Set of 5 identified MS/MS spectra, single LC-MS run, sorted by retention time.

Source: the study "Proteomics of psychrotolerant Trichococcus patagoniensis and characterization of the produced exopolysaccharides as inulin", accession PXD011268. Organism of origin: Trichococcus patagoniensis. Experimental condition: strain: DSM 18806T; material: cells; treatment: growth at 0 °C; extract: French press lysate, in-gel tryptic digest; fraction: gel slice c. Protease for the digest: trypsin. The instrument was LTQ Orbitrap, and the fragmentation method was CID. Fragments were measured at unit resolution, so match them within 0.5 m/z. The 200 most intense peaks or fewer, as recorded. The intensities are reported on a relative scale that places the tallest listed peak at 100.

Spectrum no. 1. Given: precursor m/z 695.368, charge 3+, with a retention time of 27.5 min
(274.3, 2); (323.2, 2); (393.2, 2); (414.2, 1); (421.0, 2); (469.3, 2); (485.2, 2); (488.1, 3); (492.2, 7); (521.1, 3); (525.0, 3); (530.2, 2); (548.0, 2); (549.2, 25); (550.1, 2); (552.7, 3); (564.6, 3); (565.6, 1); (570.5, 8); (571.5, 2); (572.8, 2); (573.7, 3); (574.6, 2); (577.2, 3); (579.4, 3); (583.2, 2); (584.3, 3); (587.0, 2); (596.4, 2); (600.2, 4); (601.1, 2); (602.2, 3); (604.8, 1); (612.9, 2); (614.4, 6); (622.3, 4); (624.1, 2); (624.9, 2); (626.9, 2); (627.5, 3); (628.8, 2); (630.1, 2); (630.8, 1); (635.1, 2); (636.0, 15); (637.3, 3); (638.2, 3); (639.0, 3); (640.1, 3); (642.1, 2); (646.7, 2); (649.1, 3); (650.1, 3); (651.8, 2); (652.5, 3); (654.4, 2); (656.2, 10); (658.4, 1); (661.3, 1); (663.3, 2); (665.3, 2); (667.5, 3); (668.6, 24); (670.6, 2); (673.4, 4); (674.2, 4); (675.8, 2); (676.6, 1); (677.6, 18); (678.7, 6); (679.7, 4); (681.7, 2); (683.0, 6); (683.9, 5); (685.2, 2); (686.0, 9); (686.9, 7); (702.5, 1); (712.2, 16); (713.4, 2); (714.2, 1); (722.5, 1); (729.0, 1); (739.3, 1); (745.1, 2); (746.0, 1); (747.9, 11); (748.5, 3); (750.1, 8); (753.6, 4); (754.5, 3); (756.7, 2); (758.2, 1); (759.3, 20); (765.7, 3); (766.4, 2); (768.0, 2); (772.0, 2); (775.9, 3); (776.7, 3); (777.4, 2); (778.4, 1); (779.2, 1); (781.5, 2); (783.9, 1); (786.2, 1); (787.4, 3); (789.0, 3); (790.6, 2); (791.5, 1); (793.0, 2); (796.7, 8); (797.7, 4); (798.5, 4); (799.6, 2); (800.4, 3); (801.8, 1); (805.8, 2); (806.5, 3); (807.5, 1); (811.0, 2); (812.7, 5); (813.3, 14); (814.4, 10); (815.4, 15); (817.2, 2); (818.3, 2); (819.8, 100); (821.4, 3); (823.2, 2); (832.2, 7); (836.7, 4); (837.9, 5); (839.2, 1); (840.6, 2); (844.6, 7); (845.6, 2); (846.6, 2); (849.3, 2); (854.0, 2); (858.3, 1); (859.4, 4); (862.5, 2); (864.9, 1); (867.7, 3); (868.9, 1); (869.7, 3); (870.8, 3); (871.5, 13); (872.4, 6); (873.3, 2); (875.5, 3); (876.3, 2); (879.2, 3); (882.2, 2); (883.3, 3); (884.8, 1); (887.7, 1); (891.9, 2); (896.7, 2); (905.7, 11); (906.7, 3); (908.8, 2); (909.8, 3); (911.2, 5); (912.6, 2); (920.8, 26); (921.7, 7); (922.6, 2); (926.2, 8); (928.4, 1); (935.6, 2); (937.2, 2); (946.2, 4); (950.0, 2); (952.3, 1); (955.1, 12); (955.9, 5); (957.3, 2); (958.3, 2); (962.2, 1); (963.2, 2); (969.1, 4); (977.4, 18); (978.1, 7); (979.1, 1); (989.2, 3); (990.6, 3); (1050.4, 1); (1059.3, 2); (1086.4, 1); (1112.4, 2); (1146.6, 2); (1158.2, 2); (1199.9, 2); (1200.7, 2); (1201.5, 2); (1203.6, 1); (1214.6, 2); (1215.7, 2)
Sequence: AAITKEGSDVSVITYGAM(ox)VR (99%)
Intensity explained: 14% | Bonds covered: 5 of 19 | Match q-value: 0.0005 | Source protein: Pyruvate dehydrogenase E1 component beta subunit (C8U37_101218, A0A2T5IRC7) | Observed mass: 2083.082 Da
Peak annotations:
mz,ion
485.2,b5
492.2,y4
549.2,y5
550.1,y5 iso1
636.0,b13 2+
712.2,y6
759.3,b15-H2O 2+
796.7,b16 2+
813.3,y7
905.7,b18 2+ or y17-H2O 2+

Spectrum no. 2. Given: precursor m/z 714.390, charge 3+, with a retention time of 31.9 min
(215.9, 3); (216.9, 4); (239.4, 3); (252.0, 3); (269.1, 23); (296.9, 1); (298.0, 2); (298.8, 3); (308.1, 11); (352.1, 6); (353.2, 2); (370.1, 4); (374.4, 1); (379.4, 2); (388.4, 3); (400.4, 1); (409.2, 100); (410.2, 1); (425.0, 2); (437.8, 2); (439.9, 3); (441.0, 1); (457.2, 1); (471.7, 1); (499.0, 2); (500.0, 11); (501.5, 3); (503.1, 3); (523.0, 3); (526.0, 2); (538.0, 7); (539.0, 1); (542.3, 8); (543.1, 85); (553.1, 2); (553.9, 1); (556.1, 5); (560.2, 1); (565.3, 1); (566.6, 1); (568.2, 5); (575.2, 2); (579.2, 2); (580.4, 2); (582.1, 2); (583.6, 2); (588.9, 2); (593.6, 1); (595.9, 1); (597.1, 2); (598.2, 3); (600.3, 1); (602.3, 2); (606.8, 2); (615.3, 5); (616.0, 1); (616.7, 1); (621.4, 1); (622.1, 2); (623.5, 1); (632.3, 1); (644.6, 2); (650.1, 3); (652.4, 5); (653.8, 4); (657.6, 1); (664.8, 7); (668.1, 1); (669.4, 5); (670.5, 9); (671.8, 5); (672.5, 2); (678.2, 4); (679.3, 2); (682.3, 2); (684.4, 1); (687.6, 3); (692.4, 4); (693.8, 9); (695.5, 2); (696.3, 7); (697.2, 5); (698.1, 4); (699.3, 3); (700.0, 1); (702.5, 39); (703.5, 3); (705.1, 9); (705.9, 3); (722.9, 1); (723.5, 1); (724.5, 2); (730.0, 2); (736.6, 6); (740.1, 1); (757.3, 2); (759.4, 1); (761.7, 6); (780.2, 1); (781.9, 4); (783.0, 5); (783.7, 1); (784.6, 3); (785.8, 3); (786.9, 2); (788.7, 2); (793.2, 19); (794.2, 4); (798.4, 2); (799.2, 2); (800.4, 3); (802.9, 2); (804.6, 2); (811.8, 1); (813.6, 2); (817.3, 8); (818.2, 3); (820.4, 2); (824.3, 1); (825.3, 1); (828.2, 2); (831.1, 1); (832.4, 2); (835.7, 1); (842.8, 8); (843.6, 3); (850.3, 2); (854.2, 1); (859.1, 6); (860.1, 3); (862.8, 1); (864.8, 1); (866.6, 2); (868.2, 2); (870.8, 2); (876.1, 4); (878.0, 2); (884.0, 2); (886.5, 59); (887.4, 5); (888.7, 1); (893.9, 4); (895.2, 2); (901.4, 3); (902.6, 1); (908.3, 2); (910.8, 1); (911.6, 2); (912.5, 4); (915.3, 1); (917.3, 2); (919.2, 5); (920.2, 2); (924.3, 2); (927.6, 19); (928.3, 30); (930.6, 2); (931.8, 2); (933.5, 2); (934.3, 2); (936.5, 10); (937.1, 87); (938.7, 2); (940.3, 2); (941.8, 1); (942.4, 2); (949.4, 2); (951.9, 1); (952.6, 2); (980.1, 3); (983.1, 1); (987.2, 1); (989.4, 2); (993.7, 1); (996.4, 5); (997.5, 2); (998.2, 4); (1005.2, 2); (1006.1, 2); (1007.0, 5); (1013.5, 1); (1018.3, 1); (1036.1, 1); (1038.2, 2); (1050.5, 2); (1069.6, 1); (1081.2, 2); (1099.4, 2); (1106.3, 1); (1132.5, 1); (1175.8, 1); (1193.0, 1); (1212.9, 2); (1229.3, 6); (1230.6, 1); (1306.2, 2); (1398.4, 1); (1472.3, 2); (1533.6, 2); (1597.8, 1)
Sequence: MHTSVLENPDSISQTILKK (99%)
Intensity explained: 38% | Bonds covered: 8 of 18 | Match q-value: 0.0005 | Source protein: Flotillin-like protein FloA (floA, A0A2T5IAC3) | Observed mass: 2140.148 Da
Peak annotations:
mz,ion
269.1,b2
409.2,y7 2+
500.0,y9-H2O 2+
556.1,b5
615.3,y11 2+
670.5,y18 3+
793.2,y14 2+
817.3,y7
818.2,y7 iso1
842.8,y15 2+
886.5,y16 2+
928.3,y17-NH3 2+ or y17-H2O 2+
930.6,y8
937.1,y17 2+

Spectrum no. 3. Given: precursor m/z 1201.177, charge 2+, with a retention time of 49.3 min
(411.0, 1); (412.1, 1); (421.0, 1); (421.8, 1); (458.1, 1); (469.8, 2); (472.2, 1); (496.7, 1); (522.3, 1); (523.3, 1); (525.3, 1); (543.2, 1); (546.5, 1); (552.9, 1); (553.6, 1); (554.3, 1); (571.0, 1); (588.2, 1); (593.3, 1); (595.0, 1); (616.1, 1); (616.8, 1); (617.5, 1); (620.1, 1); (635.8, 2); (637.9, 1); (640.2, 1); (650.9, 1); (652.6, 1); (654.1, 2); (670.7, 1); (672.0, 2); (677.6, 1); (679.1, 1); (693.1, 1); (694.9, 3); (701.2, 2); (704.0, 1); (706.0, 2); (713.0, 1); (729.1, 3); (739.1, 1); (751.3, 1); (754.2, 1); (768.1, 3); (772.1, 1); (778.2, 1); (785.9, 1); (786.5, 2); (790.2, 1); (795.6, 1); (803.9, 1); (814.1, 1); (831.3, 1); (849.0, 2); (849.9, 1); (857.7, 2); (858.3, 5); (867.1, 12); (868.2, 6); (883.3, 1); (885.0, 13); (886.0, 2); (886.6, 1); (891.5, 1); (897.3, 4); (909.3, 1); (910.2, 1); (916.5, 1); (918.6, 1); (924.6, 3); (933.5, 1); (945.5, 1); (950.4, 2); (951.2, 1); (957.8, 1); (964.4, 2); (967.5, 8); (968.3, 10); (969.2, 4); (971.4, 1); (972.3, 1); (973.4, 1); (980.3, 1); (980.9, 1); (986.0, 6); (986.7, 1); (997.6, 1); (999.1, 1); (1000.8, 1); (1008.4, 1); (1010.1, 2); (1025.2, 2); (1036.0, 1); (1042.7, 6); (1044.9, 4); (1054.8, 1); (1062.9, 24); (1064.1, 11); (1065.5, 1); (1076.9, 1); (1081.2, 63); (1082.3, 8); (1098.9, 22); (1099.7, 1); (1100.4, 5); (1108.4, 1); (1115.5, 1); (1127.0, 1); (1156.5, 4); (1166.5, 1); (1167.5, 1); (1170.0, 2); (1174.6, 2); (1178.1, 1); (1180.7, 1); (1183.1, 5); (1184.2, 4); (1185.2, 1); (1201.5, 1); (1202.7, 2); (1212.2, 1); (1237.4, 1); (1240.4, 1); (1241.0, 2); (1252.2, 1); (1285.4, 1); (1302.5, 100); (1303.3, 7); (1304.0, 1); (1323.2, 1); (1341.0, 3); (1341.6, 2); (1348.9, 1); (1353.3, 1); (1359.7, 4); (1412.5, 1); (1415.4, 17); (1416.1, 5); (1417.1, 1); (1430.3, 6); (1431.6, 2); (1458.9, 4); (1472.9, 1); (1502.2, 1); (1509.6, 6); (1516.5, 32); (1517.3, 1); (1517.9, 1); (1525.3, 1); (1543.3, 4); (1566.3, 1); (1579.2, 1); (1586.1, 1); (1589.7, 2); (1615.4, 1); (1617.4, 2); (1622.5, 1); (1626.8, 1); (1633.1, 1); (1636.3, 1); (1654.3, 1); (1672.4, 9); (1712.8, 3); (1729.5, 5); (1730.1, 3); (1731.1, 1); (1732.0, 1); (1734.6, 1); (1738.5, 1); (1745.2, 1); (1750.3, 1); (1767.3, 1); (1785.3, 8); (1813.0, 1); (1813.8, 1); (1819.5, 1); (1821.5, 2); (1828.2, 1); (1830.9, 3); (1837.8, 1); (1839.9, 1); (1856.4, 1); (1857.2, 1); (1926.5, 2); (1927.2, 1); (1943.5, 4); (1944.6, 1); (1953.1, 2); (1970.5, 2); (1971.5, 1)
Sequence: TATIALTNVTLPYALEIANQGAR (90%)
Intensity explained: 44% | Bonds covered: 8 of 22 | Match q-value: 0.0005 | Source protein: Alanine dehydrogenase (C8U37_10420, A0A2T5INL8) | Observed mass: 2400.339 Da
Peak annotations:
mz,ion
729.1,y7
768.1,b8-H2O
786.5,b8
858.3,y8
867.1,b9-H2O
968.3,b10-H2O
1081.2,b11-H2O
1302.5,y12
1303.3,y12 iso1
1359.7,b13
1415.4,y13
1516.5,y14
1712.8,y16-NH3
1830.9,y17

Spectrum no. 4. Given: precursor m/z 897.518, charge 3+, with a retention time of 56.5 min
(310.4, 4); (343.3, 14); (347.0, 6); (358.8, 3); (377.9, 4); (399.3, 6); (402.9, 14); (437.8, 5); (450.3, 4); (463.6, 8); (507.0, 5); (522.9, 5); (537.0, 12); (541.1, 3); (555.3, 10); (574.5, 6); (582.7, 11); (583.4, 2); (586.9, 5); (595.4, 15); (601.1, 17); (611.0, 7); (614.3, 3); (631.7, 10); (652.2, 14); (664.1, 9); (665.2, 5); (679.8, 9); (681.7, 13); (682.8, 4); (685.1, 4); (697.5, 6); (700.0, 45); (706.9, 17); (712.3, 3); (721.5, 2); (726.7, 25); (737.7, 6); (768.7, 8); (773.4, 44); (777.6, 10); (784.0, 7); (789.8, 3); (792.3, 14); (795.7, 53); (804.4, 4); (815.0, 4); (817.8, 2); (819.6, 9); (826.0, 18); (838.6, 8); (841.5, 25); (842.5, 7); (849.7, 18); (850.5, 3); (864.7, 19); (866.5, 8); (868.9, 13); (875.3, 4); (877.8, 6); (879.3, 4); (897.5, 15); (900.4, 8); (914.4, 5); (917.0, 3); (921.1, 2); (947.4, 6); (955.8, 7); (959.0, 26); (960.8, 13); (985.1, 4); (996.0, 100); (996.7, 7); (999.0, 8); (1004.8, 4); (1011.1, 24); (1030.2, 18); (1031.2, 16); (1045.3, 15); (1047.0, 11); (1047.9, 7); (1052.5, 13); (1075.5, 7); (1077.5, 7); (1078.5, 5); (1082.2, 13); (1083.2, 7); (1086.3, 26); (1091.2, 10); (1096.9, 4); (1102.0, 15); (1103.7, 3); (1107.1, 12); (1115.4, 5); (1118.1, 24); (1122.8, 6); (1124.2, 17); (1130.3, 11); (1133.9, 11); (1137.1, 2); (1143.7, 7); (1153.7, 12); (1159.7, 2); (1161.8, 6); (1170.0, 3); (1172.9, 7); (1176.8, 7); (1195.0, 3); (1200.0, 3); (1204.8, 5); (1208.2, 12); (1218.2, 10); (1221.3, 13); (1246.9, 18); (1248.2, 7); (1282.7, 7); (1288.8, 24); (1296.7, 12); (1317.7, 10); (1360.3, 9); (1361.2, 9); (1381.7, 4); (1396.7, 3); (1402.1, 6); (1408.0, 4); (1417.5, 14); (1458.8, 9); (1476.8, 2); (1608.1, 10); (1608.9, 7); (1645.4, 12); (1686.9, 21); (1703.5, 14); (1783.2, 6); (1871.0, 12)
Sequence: TTTIALVPQVVDAVSIPVIAAGGIGDGR (90%)
Intensity explained: 24% | Bonds covered: 9 of 27 | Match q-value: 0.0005 | Source protein: Probable nitronate monooxygenase (C8U37_10977, A0A2T5IKH5) | Observed mass: 2689.532 Da
Peak annotations:
mz,ion
347.0,y3
601.1,b6
700.0,b7
726.7,y16 2+
773.4,y9
795.7,b16-H2O 2+
947.4,y20 2+
996.0,y21 2+
1045.3,y22 2+
1082.2,y12
1083.2,y12 iso1
1102.0,y23 2+
1381.7,y15

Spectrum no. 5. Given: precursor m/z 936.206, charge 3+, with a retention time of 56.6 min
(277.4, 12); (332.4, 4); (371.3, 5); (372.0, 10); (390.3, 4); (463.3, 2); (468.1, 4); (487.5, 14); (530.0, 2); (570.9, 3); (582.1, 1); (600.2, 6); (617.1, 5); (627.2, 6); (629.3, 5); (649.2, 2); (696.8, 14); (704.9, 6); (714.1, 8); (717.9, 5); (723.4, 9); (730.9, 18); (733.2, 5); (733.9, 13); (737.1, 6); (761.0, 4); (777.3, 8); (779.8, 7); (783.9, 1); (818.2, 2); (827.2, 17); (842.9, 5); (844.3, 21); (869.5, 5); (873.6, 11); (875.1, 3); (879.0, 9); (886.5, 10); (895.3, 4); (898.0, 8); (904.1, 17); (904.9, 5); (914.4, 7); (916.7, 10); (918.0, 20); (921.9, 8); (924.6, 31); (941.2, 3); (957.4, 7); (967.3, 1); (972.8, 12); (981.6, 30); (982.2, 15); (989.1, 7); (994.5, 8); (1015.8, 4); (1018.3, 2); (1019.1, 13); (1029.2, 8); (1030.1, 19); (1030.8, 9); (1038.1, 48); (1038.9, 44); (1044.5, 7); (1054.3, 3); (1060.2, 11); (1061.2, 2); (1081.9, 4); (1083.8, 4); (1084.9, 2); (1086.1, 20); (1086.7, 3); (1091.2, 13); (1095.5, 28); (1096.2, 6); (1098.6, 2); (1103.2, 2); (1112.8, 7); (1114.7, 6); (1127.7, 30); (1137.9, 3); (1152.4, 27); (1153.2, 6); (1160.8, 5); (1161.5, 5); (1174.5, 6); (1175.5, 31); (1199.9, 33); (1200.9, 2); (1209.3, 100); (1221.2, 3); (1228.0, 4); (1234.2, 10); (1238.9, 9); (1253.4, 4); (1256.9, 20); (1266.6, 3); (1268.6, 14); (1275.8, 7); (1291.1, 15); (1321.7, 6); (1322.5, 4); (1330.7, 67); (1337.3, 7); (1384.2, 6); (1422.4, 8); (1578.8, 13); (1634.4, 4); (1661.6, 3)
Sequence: VPVFAAEKPLDAVALGTGILLNNIDQK (99%)
Intensity explained: 36% | Bonds covered: 11 of 26 | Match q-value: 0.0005 | Source protein: Cell shape-determining protein MreB (mreB, A0A2T5IN65) | Observed mass: 2805.596 Da
Peak annotations:
mz,ion
372.0,y3-H2O
390.3,y3
600.2,y5-NH3
704.9,b14 2+
714.1,b7 or y6-NH3
827.2,y7-NH3
844.3,y7
916.7,b19-H2O 2+
957.4,y8
982.2,b20 2+
1038.9,b21 2+
1095.5,b22 2+
1127.7,y10
1152.4,b23 2+
1209.3,b24 2+
1266.6,b25 2+
1268.6,y12-NH3
1330.7,b26 2+
1578.8,b16